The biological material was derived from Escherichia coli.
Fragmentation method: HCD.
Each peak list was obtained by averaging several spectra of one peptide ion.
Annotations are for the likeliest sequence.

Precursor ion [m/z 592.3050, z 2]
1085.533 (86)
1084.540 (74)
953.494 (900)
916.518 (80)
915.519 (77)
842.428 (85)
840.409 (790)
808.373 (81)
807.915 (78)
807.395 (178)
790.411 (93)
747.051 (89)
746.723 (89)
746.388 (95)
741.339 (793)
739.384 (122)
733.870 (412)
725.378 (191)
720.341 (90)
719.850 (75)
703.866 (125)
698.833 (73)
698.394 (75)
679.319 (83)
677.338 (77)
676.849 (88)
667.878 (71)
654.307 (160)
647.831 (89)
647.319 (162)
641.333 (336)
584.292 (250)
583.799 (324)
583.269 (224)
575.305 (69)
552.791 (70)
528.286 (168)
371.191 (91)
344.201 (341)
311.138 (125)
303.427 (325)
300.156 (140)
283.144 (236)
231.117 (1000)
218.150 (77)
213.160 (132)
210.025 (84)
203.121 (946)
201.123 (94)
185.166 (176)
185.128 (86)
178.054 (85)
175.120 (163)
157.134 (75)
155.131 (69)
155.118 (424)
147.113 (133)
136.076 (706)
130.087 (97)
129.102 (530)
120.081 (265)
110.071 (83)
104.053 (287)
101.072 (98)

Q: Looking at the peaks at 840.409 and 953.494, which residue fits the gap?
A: The spacing comes out at 113.085. That corresponds to leucine or isoleucine (L/I), residue mass 113.084.

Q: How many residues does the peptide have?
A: Number of residues: 11.

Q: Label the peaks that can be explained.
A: 147.11 y1 | 583.27 y5 | 654.31 y6 | 741.34 y7 | 840.41 y8 | 953.49 y9 | 1084.54 y10 | 231.12 b2 | 344.20 b3 | 129.10 y1-H2O | 130.09 y1-NH3 | 203.12 a2 | 583.80 p-NH3 2+ | 185.17 int(IV-CO) | 213.16 int(IV) | 104.05 immonium M | 136.08 immonium Y | 584.29 p-NH3 2+ M+1 | 1085.53 y10 M+1

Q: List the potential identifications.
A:
  VMIVSASGYEK | very strong, 99%

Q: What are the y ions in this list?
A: y1, y5, y6, y7, y8, y9 and y10.

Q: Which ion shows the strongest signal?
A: The signal at m/z 231.117 is annotated b2: the first 2 residues (VM), charge 1+.